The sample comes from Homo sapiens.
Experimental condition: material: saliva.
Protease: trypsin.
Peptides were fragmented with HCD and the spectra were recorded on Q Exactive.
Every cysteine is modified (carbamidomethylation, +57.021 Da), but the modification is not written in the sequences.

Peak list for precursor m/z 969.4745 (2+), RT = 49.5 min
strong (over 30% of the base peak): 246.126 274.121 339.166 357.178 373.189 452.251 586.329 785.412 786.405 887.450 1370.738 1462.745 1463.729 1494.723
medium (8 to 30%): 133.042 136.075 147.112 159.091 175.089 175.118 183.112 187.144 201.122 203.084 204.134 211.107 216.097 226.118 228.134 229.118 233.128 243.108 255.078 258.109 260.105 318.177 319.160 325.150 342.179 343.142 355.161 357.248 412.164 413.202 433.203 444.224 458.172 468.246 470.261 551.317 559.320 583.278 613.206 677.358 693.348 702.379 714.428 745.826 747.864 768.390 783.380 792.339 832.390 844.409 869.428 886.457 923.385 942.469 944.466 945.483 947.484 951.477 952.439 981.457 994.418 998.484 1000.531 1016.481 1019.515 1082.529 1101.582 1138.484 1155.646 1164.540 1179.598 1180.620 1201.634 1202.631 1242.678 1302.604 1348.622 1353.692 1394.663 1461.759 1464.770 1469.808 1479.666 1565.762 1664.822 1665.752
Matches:
- CIVAPDTVIHCEGEPIK (tentative)
Annotated peaks:
133.042 a1
147.112 y1
246.126 a2
274.121 b2
357.248 y3
373.189 b3
413.202 internal-PDTV
444.224 b4
747.864 y13 2+
783.380 y14 2+
832.390 y7
1082.529 y9
1494.723 y13
1565.762 y14
1664.822 y15